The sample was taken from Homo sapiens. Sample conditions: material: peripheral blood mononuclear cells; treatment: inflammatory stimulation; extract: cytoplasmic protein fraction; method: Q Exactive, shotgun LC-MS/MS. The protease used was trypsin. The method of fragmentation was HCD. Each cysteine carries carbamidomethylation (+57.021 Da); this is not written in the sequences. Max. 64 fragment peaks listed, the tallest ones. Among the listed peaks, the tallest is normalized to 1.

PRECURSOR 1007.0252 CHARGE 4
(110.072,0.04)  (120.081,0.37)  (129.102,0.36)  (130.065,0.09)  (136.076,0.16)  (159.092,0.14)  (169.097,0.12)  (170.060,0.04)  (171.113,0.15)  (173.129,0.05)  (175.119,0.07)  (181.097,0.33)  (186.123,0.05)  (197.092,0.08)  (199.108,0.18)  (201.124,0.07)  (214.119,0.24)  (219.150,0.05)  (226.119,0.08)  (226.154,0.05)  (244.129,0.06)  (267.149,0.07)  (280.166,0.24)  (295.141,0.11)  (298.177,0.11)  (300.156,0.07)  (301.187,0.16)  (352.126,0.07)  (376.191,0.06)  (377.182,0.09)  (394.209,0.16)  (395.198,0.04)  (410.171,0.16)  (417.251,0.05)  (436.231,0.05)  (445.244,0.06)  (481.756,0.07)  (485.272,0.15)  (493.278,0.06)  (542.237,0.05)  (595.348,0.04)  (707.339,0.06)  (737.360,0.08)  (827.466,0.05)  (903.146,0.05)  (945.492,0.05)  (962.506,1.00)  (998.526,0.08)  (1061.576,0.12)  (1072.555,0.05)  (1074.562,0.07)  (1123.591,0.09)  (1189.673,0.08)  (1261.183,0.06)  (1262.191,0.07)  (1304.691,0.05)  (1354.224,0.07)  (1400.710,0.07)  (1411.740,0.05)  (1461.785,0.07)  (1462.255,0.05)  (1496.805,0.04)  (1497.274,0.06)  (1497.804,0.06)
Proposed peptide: VNPTVFFDIAVDGEPLGRVSFELFADKVPKTAENFR
Est. probability: 0.90
Matched intensity: 64%
Bond coverage: 11 of 35
From protein: Peptidyl-prolyl cis-trans isomerase A (PPIA, P62937)
Organism: Homo sapiens
Marked peaks:
(110.072,0.04)(n/a)  (120.081,0.37)(F immonium)  (129.102,0.36)(n/a)  (130.065,0.09)(n/a)  (136.076,0.16)(n/a)  (159.092,0.14)(n/a)  (169.097,0.12)(n/a)  (170.060,0.04)(n/a)  (171.113,0.15)(AV internal)  (173.129,0.05)(TV-CO internal)  (175.119,0.07)(y1)  (181.097,0.33)(PT-H2O internal)  (186.123,0.05)(a2)  (197.092,0.08)(b2-NH3)  (199.108,0.18)(PT internal)  (201.124,0.07)(TV internal)  (214.119,0.24)(b2)  (219.150,0.05)(n/a)  (226.119,0.08)(n/a)  (226.154,0.05)(PK internal)  (244.129,0.06)(DK internal)  (267.149,0.07)(n/a)  (280.166,0.24)(PTV-H2O internal)  (295.141,0.11)(n/a)  (298.177,0.11)(PTV internal)  (300.156,0.07)(DIA internal)  (301.187,0.16)(KTA internal)  (352.126,0.07)(n/a)  (376.191,0.06)(n/a)  (377.182,0.09)(n/a)  (394.209,0.16)(b4-H2O)  (395.198,0.04)(b4-NH3)  (410.171,0.16)(FFD internal)  (417.251,0.05)(n/a)  (436.231,0.05)(y3)  (445.244,0.06)(PTVF internal)  (481.756,0.07)(y8(2+))  (485.272,0.15)(n/a)  (493.278,0.06)(b5-H2O)  (542.237,0.05)(n/a)  (595.348,0.04)(n/a)  (707.339,0.06)(PTVFFD internal)  (737.360,0.08)(y6)  (827.466,0.05)(n/a)  (903.146,0.05)(y24(3+))  (945.492,0.05)(y8-NH3)  (962.506,1.00)(y8)  (998.526,0.08)(n/a)  (1061.576,0.12)(y9)  (1072.555,0.05)(n/a)  (1074.562,0.07)(n/a)  (1123.591,0.09)(n/a)  (1189.673,0.08)(y10)  (1261.183,0.06)(y22(2+))  (1262.191,0.07)(n/a)  (1304.691,0.05)(y11)  (1354.224,0.07)(y24(2+))  (1400.710,0.07)(n/a)  (1411.740,0.05)(y25(2+))  (1461.785,0.07)(n/a)  (1462.255,0.05)(n/a)  (1496.805,0.04)(n/a)  (1497.274,0.06)(n/a)  (1497.804,0.06)(n/a)